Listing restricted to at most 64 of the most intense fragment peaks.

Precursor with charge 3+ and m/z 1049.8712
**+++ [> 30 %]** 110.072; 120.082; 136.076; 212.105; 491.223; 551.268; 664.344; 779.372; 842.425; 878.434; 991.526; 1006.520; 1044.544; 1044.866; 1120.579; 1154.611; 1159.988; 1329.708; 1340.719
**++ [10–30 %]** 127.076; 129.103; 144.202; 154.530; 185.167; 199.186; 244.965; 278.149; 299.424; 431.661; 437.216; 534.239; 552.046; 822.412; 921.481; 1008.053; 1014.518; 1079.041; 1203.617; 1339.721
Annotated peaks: {"491.223": "y4", "110.072": "H immonium", "878.434": "b8", "551.268": "b5", "842.425": "y7", "120.082": "F immonium", "212.105": "int(PN)", "664.344": "b6", "779.372": "b7", "1154.611": "y10", "991.526": "b9", "1120.579": "b10", "1340.719": "y12 13C", "1339.721": "y12", "437.216": "b4", "534.239": "b5-NH3", "1014.518": "y18 2+", "1079.041": "y19 2+"}
Call: LGEHNIDVLEGNEQFINAAKIITHPNFN
P(correct): 0.90
Monoisotopic mass: 3146.5785 Da
Matched intensity: 55%
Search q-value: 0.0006
Measured neutral mass: 3146.592 Da
Cleavage: one end was not made by the enzyme

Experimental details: The sample comes from Homo sapiens. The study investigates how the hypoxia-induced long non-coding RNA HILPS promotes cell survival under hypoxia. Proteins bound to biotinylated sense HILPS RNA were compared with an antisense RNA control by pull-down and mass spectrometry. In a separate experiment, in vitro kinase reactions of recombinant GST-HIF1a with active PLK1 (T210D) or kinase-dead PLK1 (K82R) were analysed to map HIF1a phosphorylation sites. Experimental condition: material: RNA pull-down eluate; treatment: bait: biotinylated antisense HILPS RNA (control). Digestion was done with trypsin. Peptides were fragmented with HCD and the spectra were recorded on Q Exactive.